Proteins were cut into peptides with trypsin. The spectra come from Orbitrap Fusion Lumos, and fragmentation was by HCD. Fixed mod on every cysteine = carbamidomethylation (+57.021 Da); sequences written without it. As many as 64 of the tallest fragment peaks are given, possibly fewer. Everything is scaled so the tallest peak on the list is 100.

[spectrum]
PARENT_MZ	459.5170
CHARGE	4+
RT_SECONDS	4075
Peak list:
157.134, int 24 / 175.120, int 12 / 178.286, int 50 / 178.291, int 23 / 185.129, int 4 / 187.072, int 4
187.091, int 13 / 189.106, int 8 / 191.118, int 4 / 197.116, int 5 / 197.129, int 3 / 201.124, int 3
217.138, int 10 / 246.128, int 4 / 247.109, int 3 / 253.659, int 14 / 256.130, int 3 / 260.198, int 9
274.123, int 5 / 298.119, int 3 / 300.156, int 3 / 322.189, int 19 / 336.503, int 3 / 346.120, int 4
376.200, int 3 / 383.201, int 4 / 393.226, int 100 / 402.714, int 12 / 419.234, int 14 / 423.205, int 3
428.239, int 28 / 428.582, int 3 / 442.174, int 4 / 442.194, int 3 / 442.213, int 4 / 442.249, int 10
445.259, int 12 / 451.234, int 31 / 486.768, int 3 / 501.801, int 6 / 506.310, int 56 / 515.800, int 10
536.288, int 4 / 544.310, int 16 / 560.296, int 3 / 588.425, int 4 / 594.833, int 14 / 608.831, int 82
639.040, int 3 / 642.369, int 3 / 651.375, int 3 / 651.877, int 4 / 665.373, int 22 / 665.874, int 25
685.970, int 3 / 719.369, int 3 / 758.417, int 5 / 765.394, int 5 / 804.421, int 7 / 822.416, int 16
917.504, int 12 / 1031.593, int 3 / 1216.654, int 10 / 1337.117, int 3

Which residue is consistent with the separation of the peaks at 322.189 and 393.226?
The gap is 71.037, which matches alanine (A), residue mass 71.037.

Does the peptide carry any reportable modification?
None to report.

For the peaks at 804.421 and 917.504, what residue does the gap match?
The gap amounts to 113.083; the matching residue is leucine or isoleucine (L/I) at residue mass 113.084.

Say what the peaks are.
int(AL-CO) 157.13 | y(1) 175.12 | int(AL) 185.13 | int(GE) 187.07 | y(3)++ 197.12 | a(2) 217.14 | y(4)++ 253.66 | int(IGE) 300.16 | y(2) 322.19 | y(3)-NH3 376.20 | y(3) 393.23 | b(7)++ 402.71 | y(4) 506.31 | b(9)++ 515.80 | b(10)++ 544.31 | b(11)++ 608.83 | b(12)++ 665.37 | b(12)++ M+1 665.87 | b(7) 804.42 | b(8) 917.50 | b(11) 1216.65

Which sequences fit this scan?
MILHTHALIGEILAFR (near certain)

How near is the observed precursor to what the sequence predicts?
Calc. m/z 459.5145, error +5.5 ppm.

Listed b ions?
b7, b8, b9, b10, b11 and b12.

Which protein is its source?
HTH-type transcriptional dual regulator CecR (cecR, P0ACU0), residues 165 to 180.